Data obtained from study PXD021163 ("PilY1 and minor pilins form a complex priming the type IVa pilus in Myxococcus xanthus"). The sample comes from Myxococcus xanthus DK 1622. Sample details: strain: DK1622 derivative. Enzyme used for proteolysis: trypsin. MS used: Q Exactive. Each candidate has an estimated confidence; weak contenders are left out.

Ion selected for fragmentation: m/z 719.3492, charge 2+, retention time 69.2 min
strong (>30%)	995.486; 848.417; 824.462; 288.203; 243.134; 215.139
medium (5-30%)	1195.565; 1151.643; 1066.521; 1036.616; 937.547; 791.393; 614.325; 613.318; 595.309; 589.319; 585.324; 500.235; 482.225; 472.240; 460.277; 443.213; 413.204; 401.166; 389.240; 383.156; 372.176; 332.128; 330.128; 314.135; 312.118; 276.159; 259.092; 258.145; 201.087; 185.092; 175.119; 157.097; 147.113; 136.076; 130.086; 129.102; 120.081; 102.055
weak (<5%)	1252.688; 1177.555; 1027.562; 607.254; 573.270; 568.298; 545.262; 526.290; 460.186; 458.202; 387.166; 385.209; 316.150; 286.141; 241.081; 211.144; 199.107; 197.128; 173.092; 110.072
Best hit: LEEAFGAMEALEK [secure]
Formula: C63H100N14O22S
Matched intensity: 53%
Bond coverage: 10 of 12
Species: Myxococcus xanthus
Neutral mass: 1436.684 Da
Fragment ions:
mz,ion
243.13,b2
215.14,a2
848.42,y8
995.49,y9
120.08,imm. F
372.18,b3
1066.52,y10
1195.57,y11
460.28,y4
330.13,internal EEA
201.09,internal EA
791.39,y7
443.21,b4
102.06,imm. E
147.11,y1
129.10,y1-H2O
589.32,y5
259.09,internal EE
389.24,y3
312.12,internal EEA-H2O
258.15,y2-H2O
332.13,internal AME
130.09,y1-NH3
276.16,y2
173.09,internal EA-CO
1177.56,y11-H2O
241.08,internal EE-H2O
Probable co-eluting peptide: SPTDVLPLPGGDIR/2 at m/z 718.89, with y1 175.12, b2 185.09, b3 286.14, y2 288.20, b4 401.17, b5 500.24, b6 613.32, y6 614.33, y8 824.46, y9 937.55, y10 1036.62, y11 1151.64, y12 1252.69